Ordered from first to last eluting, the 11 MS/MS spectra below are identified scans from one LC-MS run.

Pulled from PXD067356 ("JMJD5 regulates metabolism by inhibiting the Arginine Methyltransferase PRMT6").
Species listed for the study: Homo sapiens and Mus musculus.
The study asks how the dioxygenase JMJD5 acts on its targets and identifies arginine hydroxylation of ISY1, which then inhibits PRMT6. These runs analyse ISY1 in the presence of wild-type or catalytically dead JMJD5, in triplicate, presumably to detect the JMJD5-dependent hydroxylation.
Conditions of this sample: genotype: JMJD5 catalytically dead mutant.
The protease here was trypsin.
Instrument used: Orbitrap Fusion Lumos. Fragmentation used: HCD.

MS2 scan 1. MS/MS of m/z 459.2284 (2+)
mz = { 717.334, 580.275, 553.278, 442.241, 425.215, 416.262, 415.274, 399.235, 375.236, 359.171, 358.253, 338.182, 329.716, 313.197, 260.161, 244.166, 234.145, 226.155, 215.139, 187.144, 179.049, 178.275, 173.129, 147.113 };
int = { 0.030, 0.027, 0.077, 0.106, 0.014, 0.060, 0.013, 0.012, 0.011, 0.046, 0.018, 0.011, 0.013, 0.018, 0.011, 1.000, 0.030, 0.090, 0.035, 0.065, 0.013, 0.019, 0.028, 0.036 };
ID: SLHSC(+57.02)SVK
Confidence: 90%
PTMs: carbamidomethylation on C5
Identified fragments: 147.113 y1 +K; 580.275 y5; 717.334 y6 +H; 359.171 y6(2+); 338.182 b3 +SLH; 425.215 b4 +S; 173.129 a2

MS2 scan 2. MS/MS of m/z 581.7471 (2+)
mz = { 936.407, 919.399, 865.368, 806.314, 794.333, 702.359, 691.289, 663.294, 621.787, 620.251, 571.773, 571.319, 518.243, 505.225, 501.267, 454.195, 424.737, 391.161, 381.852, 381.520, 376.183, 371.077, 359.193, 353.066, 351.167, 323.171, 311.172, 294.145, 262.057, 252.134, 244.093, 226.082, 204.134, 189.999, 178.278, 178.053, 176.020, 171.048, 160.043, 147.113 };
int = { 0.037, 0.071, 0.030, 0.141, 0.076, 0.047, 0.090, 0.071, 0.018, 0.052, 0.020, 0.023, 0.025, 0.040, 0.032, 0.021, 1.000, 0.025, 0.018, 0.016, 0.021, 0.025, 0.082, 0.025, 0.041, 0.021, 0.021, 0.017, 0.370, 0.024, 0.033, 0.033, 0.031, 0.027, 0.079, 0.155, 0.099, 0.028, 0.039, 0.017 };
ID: ENLDADEGDGK
Confidence: 99%
PTMs: none; Source protein: Signal-induced proliferation-associated 1-like protein 2 (SIPA1L2, Q9P2F8)
Identified fragments: 147.113 y1 +K; 204.134 y2 +G; 376.183 y4 +GD; 505.225 y5 +E; 620.251 y6 +D; 691.289 y7 +A; 806.314 y8 +D; 919.399 y9 +L; 244.093 b2 +EN; 226.082 b2-H2O; 454.195 b4-H2O
Looks chimeric with: EPAAMDQESGK (2+, m/z 581.76): 663.294 y6; 794.333 y7; 865.368 y8; 936.407 y9

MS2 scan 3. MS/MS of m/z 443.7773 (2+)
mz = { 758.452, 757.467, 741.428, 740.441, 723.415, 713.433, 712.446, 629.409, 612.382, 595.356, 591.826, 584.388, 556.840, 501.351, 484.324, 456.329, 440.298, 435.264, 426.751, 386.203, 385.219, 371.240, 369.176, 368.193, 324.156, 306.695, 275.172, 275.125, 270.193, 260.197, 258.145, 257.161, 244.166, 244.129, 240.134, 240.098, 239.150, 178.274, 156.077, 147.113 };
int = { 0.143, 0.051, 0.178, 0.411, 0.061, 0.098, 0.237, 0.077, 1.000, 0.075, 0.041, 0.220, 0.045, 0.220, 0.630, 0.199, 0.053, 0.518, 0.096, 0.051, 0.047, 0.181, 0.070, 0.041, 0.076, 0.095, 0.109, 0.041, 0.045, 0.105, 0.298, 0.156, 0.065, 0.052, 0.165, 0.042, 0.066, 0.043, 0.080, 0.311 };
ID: RLTLQQK
Confidence: 99%
PTMs: none
Identified fragments: 147.113 y1 +K; 275.172 y2 +Q; 270.193 b2 +RL; 371.240 b3 +T; 484.324 b4 +L; 612.382 b5 +Q; 306.695 b5(2+); 740.441 b6 +Q; 257.161 y2-H2O; 258.145 y2-NH3; 385.219 y3-H2O; 386.203 y3-NH3; 595.356 b5-NH3; 723.415 b6-NH3; 456.329 a4; 584.388 a5; 712.446 a6; 435.264 precursor-NH3(2+)

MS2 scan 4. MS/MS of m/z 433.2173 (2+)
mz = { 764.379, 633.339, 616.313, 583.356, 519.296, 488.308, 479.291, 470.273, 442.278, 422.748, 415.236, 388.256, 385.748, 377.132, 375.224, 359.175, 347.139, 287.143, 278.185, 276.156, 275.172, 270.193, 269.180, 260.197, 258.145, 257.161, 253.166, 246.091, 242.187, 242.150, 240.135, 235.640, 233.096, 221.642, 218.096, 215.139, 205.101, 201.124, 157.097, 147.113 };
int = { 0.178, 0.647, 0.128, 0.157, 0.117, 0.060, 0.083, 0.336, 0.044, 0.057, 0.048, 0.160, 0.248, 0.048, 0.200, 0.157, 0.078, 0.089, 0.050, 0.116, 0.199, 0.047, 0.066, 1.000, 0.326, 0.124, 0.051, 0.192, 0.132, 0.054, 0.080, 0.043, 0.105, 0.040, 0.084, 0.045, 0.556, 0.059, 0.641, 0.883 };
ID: TMNMIQK
Confidence: 99%
PTMs: none; Source protein: Spindle and kinetochore-associated protein 2 (SKA2, Q8WVK7)
Identified fragments: 147.113 y1 +K; 275.172 y2 +Q; 388.256 y3 +I; 519.296 y4 +M; 633.339 y5 +N; 764.379 y6 +M; 233.096 b2 +TM; 347.139 b3 +N; 257.161 y2-H2O; 258.145 y2-NH3; 616.313 y5-NH3; 205.101 a2; 218.096 int MN-CO; 242.150 int IQ; 246.091 int MN; 359.175 int NMI; 377.132 int MNM

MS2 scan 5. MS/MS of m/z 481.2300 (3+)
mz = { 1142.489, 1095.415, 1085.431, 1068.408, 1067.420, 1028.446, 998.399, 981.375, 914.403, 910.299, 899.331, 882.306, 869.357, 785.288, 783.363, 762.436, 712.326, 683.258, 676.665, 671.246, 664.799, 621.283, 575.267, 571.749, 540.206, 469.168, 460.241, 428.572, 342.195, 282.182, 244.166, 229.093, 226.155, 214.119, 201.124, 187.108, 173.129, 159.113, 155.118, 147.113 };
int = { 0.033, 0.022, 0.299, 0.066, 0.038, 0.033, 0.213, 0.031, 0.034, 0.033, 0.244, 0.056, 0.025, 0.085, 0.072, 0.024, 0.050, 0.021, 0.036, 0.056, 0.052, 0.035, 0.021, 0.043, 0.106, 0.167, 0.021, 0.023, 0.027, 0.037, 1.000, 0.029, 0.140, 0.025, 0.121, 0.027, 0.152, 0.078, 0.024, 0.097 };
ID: LSVNNMAHDTDPK
Confidence: 99%
PTMs: none; Source protein: Centrosome-associated protein 350 (CEP350, Q5VT06)
Identified fragments: 147.113 y1 +K; 244.166 y2 +P; 460.241 y4 +TD; 575.267 y5 +D; 712.326 y6 +H; 783.363 y7 +A; 914.403 y8 +M; 1028.446 y9 +N; 1142.489 y10 +N; 571.749 y10(2+); 621.283 y11(2+) +V; 664.799 y12(2+) +S; 201.124 b2 +LS; 226.155 y2-H2O; 282.182 b3-H2O; 173.129 a2; 159.113 int SV-CO; 187.108 int SV; 214.119 int VN; 229.093 int NN; 469.168 int HDTD

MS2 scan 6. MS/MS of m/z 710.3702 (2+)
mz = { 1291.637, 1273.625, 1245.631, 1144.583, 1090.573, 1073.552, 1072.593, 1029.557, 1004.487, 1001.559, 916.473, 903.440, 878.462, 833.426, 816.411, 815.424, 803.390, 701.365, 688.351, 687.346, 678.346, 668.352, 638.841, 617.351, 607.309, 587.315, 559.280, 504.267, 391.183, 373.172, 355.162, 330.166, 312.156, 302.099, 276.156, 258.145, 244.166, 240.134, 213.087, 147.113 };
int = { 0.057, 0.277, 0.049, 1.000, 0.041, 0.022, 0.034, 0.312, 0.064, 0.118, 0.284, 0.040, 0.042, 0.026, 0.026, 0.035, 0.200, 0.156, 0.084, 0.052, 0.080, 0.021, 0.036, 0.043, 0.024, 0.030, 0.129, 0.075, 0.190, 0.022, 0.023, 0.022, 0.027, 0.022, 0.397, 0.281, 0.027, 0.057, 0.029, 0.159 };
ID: (+42.01)-TSVTRSEIIDEK
Confidence: 99%
PTMs: acetylation on the N-terminus; Source protein: Kinetochore-associated protein DSN1 homolog (DSN1, Q9H410)
Identified fragments: 147.113 y1 +K; 276.156 y2 +E; 391.183 y3 +D; 504.267 y4 +I; 617.351 y5 +I; 833.426 y7 +SE; 1090.573 y9 +TR; 638.841 y11(2+) +SV; 330.166 b3 +(+42.01)-TSV; 587.315 b5 +TR; 803.390 b7 +SE; 916.473 b8 +I; 1029.557 b9 +I; 1144.583 b10 +D; 1273.625 b11 +E; 258.145 y2-H2O; 373.172 y3-H2O; 1073.552 y9-NH3; 213.087 b2-H2O; 312.156 b3-H2O; 1001.559 a9; 1245.631 a11; 701.365 precursor-H2O(2+)

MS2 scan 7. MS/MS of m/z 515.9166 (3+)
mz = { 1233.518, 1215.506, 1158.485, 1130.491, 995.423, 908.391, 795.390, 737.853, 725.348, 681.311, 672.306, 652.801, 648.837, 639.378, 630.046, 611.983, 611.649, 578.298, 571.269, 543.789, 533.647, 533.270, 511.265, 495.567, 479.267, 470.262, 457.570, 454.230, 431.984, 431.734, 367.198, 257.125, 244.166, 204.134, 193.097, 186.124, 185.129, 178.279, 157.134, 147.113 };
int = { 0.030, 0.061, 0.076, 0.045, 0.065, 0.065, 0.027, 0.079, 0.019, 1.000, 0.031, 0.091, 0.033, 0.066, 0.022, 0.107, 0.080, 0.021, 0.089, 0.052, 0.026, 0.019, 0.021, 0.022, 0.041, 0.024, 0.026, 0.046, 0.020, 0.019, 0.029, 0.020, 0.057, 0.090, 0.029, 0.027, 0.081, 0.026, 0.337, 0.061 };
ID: ALGYMERAAESYGK
Confidence: 99%
PTMs: none; Source protein: General transcription factor 3C polypeptide 3 (GTF3C3, Q9Y5Q9)
Identified fragments: 147.113 y1 +K; 204.134 y2 +G; 367.198 y3 +Y; 454.230 y4 +S; 725.348 y7 +AAE; 571.269 y10(2+) +MER; 652.801 y11(2+) +Y; 681.311 y12(2+) +G; 737.853 y13(2+) +L; 185.129 b2 +AL; 186.124 y2-H2O; 672.306 y12-H2O(2+); 157.134 a2

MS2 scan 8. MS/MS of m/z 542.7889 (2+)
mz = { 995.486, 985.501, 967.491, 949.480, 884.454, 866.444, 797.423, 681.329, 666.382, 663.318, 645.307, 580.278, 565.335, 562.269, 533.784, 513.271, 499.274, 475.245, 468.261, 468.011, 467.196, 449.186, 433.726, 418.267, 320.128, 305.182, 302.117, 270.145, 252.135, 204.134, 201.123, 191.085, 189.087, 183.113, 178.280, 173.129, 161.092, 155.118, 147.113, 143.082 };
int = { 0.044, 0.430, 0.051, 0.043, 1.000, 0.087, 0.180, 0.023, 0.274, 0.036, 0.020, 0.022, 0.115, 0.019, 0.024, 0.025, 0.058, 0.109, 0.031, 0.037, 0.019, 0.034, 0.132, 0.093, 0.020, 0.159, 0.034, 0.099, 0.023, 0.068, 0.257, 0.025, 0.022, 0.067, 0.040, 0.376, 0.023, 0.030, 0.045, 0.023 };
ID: VTSMTFLTGK
Confidence: 99%
PTMs: none
Identified fragments: 147.113 y1 +K; 204.134 y2 +G; 305.182 y3 +T; 418.267 y4 +L; 565.335 y5 +F; 666.382 y6 +T; 797.423 y7 +M; 884.454 y8 +S; 985.501 y9 +T; 201.123 b2 +VT; 866.444 y8-H2O; 433.726 y8-H2O(2+); 967.491 y9-H2O; 183.113 b2-H2O; 270.145 b3-H2O; 173.129 a2; 533.784 precursor-H2O(2+); 161.092 int TS-CO; 189.087 int TS; 302.117 int TSM-H2O; 320.128 int TSM; 467.196 int SMTF

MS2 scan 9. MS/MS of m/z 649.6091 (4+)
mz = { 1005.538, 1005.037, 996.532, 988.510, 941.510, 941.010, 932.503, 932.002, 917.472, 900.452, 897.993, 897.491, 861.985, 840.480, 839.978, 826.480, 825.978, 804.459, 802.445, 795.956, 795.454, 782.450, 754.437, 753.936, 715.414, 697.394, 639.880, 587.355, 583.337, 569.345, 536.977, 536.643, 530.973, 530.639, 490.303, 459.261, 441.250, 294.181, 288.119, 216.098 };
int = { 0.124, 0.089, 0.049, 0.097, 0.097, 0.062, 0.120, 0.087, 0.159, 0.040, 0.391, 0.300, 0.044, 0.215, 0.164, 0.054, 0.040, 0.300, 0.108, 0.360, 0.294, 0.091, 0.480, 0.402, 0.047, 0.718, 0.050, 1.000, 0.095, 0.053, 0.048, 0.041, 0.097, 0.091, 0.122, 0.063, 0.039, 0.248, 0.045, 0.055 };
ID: VPRVSLERLDLDLTADSQPPVFK
Confidence: 99%
PTMs: none; Source protein: Transcription intermediary factor 1-beta (TRIM28, Q13263)
Identified fragments: 294.181 y2 +FK; 490.303 y4 +PV; 587.355 y5 +P; 715.414 y6 +Q; 802.445 y7 +S; 917.472 y8 +D; 988.510 y9 +A; 583.337 b10(2+); 639.880 b11(2+) +L; 697.394 b12(2+) +D; 753.936 b13(2+) +L; 804.459 b14(2+) +T; 536.643 b14(3+); 839.978 b15(2+) +A; 897.491 b16(2+) +D; 941.010 b17(2+) +S; 1005.037 b18(2+) +Q; 900.452 y8-NH3; 795.454 b14-H2O(2+); 932.002 b17-H2O(2+); 932.503 b17-NH3(2+); 996.532 b18-NH3(2+); 216.098 int SQ; 288.119 int TAD; 441.250 int PPVF; 536.977 b14(3+)+i; 754.437 b13(2+)+i; 795.956 b14-H2O(2+)+i; 840.480 b15(2+)+i; 897.993 b16(2+)+i; 941.510 b17(2+)+i; 1005.538 b18(2+)+i

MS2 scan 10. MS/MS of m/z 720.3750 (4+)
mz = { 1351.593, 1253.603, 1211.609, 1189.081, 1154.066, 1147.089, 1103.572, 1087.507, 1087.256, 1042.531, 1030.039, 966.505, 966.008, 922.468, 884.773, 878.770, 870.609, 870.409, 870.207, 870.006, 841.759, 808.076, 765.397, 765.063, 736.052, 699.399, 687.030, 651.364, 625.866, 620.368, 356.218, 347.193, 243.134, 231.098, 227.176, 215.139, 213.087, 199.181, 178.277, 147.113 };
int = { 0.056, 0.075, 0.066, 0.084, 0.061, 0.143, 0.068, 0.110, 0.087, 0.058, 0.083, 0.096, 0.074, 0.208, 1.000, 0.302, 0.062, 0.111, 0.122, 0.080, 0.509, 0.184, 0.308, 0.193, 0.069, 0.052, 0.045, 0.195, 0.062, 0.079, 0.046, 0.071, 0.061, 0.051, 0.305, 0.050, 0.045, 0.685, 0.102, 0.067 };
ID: LLETESFQMNRIDTGWLDRLIAEK
Confidence: 90%
PTMs: none; Source protein: Acetyl-CoA carboxylase 1 (ACACA, Q13085)
Identified fragments: 147.113 y1 +K; 347.193 y3 +AE; 651.364 y11(2+); 966.008 y16(2+); 1030.039 y17(2+) +Q; 687.030 y17(3+); 1103.572 y18(2+) +F; 736.052 y18(3+); 1147.089 y19(2+) +S; 765.063 y19(3+); 1211.609 y20(2+) +E; 808.076 y20(3+); 841.759 y21(3+) +T; 884.773 y22(3+) +E; 922.468 y23(3+) +L; 227.176 b2 +LL; 356.218 b3 +E; 199.181 a2; 213.087 int ET-H2O; 215.139 int LE-CO; 231.098 int ET; 243.134 int LE; 765.397 y19(3+)+i; 966.505 y16(2+)+i

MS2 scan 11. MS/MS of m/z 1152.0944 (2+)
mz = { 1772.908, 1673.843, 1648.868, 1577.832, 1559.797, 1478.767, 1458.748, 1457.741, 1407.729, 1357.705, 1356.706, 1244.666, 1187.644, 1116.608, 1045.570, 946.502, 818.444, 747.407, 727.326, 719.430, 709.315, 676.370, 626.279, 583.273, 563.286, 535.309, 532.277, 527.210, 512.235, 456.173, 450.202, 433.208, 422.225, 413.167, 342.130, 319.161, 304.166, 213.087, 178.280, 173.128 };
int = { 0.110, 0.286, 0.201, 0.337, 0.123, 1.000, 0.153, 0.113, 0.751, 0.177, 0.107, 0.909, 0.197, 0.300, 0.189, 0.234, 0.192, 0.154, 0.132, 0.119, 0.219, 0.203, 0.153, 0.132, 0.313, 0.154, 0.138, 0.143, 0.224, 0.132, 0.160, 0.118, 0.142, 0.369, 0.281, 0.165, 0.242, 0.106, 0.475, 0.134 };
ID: GFVVEVNTTFEDFVAIISSTK
Confidence: 90%
PTMs: none
Identified fragments: 422.225 y4; 535.309 y5 +I; 719.430 y7 +AI; 1356.706 y12; 1457.741 y13 +T; 304.166 b3 +GFV; 532.277 b5 +VE; 1357.705 y12+i; 1458.748 y13+i
Looks chimeric with: SINPDEAVAYGAAVQAAILMGDK (2+, m/z 1152.58): 319.161 y3; 450.202 y4; 563.286 y5; 676.370 y6; 727.326 b7; 747.407 y7; 818.444 y8; 946.502 y9; 1045.570 y10; 1116.608 y11; 1187.644 y12; 1244.666 y13; 1407.729 y14; 1478.767 y15; 1577.832 y16; 1648.868 y17